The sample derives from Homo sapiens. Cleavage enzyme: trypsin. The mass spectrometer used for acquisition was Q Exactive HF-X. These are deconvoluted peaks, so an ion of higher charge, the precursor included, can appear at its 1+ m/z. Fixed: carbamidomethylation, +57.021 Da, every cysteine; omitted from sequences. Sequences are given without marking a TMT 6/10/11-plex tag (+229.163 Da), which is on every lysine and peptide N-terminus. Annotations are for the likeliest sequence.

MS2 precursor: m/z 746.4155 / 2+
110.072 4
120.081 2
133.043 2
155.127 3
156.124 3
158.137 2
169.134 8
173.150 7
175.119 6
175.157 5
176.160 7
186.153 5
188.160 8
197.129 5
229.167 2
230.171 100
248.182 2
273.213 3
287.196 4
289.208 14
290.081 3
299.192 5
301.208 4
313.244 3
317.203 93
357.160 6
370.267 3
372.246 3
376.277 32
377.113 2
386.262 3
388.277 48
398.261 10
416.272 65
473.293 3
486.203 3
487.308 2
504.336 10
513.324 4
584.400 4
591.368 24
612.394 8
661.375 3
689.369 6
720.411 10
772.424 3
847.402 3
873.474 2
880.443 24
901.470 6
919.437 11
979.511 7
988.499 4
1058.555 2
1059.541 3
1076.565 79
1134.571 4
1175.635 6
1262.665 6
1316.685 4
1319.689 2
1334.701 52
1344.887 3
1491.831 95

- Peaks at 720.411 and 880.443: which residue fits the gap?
  It works out to 160.032, which fits cysteine (C) with carbamidomethylation (residue mass 160.031).

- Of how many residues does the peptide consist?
  9 residues in total.

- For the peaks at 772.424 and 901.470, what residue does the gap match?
  Subtraction gives 129.046, which matches the residue mass of glutamate (E) (129.043).

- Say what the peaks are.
  133.043 = immonium C(cam), 169.134 = internal VP-CO, 197.129 = internal VP, 230.171 = cleaved tag, 289.208 = a1, 290.081 = internal CE, 317.203 = b1, 357.160 = internal PVC, 376.277 = y1, 377.113 = internal CES, 388.277 = a2, 398.261 = b2-H2O, 416.272 = b2, 486.203 = internal PVCE, 487.308 = y2-NH3, 504.336 = y2, 513.324 = b3, 584.400 = a4, 591.368 = y3, 612.394 = b4, 720.411 = y4, 772.424 = b5, 873.474 = a6, 880.443 = y5, 901.470 = b6, 979.511 = y6, 988.499 = b7, 1058.555 = y7-H2O, 1059.541 = y7-NH3, 1076.565 = y7, 1175.635 = y8, 1491.831 = prec

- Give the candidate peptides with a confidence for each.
  * SVPVCESQK (prob. 99%)

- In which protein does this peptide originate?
  Chromosome alignment-maintaining phosphoprotein 1 (CHAMP1, Q96JM3), residues 190 to 198.

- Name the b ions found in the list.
  b1, b2, b3, b4, b5, b6 and b7.

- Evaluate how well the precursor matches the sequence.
  theoretical_mz=746.4157; error=-0.3 ppm.